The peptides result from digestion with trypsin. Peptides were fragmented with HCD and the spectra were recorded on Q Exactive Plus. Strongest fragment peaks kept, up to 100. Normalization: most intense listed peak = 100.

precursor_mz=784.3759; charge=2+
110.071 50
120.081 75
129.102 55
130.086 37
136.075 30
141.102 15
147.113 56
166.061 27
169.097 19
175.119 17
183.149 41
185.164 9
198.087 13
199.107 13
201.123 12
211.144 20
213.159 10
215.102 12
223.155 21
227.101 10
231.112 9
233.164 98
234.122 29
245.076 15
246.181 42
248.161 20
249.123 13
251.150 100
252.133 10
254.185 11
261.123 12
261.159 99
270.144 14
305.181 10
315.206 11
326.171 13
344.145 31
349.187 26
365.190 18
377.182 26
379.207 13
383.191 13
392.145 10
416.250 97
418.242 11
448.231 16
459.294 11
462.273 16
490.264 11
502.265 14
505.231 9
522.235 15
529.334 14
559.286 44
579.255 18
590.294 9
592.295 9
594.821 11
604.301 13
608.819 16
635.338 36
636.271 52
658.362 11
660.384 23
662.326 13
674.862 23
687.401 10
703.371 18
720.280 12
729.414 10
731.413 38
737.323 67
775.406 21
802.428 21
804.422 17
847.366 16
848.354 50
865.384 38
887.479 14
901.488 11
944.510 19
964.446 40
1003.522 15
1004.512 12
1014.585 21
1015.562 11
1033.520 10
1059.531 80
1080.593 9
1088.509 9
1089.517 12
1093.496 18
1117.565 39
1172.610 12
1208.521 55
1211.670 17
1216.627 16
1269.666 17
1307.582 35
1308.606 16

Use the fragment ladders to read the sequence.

Precursor m/z = 784.3759, charge = 2+, neutral mass = 1566.737 Da.

y ladder, starting at 19.018 for water plus a proton, read from the C-terminus:
y1 147.113: +128.095 = K
y3 305.181: +158.068 = perhaps A + S, or G + T (order unknown)
y5 522.235: +217.054 = perhaps C(+57.02) + G (order unknown)
y6 579.255: +57.020 = G
y7 636.271: +57.016 = G
y8 737.323: +101.052 = T
y9 865.384: +128.061 = Q
y10 964.446: +99.062 = V
y11 1093.496: +129.050 = E
y12 1208.521: +115.025 = D
y13 1307.582: +99.061 = V
From the final y ion to the full peptide (MH+): 260.16 = perhaps F + L/I (order unknown)

The b-ion series, read from the N-terminus, with a start of 1.007 (one proton):
b2 261.159: +260.152 = perhaps F + L/I (order unknown)
b ion 604.301: +343.142 = a stretch of undetermined residues
b ion 703.371: +99.070 = V

Partial sequence: [gap 260.152]VDEVQTGG[gap 217.054][gap 158.068]K.

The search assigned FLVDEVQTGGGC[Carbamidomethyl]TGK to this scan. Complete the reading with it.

- FL: calculated 260.152, observed 260.152
- GC[Carbamidomethyl]: calculated 217.052, observed 217.054
- TG: calculated 158.069, observed 158.068
Calculated mass 1566.735 Da; observed 1566.737 Da.

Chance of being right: 0.98
Ion assignments: 120.08 is imm F | 129.10 is y(1)-18 | 130.09 is y(1)-17 | 147.11 is y(1) | 233.16 is a(2) | 261.16 is b(2) | 305.18 is y(3) | 344.15 is int. VDE | 522.24 is y(5) | 579.26 is y(6) | 604.30 is b(5) | 636.27 is y(7) | 703.37 is b(6) | 737.32 is y(8) | 847.37 is y(9)-18 | 848.35 is y(9)-17 | 865.38 is y(9) | 964.45 is y(10) | 1093.50 is y(11) | 1208.52 is y(12) | 1307.58 is y(13)